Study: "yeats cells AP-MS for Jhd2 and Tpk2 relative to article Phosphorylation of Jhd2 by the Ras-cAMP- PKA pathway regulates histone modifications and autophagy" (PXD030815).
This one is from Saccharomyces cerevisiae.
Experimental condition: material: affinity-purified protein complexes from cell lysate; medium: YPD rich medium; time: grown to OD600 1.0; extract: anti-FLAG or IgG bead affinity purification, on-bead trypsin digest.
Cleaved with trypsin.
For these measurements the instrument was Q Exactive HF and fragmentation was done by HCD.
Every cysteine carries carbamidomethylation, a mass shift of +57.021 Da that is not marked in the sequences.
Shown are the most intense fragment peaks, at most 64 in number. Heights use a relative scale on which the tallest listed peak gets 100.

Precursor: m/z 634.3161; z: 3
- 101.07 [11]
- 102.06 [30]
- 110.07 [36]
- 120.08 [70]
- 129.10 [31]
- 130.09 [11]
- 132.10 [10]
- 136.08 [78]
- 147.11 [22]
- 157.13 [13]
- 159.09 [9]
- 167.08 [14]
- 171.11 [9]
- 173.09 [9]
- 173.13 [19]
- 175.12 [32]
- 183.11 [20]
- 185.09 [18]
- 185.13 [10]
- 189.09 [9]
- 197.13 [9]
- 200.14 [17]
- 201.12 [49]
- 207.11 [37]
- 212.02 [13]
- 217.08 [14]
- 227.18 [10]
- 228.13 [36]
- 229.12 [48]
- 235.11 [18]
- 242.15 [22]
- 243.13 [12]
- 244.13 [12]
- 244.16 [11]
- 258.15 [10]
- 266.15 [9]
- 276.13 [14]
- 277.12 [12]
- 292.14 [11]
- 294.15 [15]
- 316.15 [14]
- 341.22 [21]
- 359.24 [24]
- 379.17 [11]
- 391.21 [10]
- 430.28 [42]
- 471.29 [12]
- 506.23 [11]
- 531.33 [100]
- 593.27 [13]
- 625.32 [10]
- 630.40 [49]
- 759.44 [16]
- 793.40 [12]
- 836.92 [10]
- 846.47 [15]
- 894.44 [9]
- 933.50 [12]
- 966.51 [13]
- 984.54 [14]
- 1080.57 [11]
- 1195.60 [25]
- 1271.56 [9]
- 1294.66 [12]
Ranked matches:
1) IDSPGHVDFSSEVTAALR [very high, 99%]
PTMs: none; Molecular formula: C82H129N23O29; Share of listed intensity explained: 61%; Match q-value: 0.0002; Protein: Elongation factor 2 (EFT1, P32324); Position in protein: 103-120; Species: Saccharomyces cerevisiae; Observed mass: 1899.926 Da; Specificity: one end was not made by the enzyme; Residues the ladder does not order: P4-H6, A16-L17
Peak identities:
102.06  imm E
110.07  imm H
120.08  imm F
157.13  internal AL-CO
167.08  internal SP-H2O
173.09  internal TA
175.12  y1
185.09  internal SP
185.13  internal AL
189.09  internal SE-CO
201.12  a2
207.11  internal FS-CO
217.08  internal SE
229.12  b2
235.11  internal FS
244.13  internal TAA
292.14  internal PGH
316.15  b3
359.24  y3
379.17  internal SPGH
430.28  y4
531.33  y5
630.40  y6
759.44  y7
793.40  y15^2+
836.92  y16^2+
846.47  y8
894.44  y17^2+
933.50  y9
1080.57  y10
1195.60  y11
1271.56  b12
1294.66  y12